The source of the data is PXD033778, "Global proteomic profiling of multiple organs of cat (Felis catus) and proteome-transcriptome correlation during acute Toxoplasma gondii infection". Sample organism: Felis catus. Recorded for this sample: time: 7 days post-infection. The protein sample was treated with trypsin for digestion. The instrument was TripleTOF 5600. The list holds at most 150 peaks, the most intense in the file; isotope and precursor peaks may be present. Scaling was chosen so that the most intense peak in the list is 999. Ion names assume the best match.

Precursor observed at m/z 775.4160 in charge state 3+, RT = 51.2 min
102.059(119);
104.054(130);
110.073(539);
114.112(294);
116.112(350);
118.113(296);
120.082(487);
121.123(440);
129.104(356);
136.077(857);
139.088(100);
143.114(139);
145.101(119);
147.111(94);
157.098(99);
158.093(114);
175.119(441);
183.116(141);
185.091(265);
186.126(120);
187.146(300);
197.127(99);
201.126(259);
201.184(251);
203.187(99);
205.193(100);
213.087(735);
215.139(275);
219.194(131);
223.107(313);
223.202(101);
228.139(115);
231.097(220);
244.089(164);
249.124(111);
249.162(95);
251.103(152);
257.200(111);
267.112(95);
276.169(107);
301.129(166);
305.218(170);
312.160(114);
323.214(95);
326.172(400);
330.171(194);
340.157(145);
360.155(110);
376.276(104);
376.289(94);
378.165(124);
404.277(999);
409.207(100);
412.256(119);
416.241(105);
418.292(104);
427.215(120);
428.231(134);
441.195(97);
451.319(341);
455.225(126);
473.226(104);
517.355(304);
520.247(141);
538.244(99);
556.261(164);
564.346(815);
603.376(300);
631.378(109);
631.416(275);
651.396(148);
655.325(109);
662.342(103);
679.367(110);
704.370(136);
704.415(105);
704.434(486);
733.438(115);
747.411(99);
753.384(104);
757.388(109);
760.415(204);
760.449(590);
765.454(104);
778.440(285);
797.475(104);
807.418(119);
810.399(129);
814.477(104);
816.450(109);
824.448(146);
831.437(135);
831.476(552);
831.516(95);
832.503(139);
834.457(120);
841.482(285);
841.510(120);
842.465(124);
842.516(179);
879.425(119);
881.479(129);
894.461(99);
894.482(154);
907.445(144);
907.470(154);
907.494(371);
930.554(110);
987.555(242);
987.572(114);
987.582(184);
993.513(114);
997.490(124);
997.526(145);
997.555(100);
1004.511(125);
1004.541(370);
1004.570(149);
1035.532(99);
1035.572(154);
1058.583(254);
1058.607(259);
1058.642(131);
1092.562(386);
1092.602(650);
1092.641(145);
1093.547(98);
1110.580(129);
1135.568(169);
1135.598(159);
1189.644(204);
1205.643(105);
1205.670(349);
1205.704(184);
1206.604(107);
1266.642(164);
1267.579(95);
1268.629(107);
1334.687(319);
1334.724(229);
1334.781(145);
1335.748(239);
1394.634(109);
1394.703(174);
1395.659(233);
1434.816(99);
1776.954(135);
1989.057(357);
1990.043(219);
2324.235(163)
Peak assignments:
175.119: y1
276.169: y2
603.376: y5
704.434: y6
841.482: y7
1004.541: y8
1135.598: y9
1266.642: y10
1394.703: y12
404.277: b1
517.355: b2
631.416: b3
760.449: b4
831.476: b5
930.554: b6
987.582: b7
1058.607: b8
1189.644: b9
158.093: y1-17
186.126: y3-18(2+)
824.448: y7-17
376.289: a1
2324.235: p
104.054: immonium M
110.073: immonium H
136.077: immonium Y
114.112: tag reporter
116.112: tag reporter
118.113: tag reporter
Matches:
  (+304.21)-VLNEAVGAMMYHTITLTR - 99%
PTMs: an iTRAQ 8-plex tag on the N-terminus; Calculated monoisotopic mass: 2323.2335 Da; Matched intensity: 30%; Bond coverage: 15 of 17; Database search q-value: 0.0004; Order taken from the database: I14-L16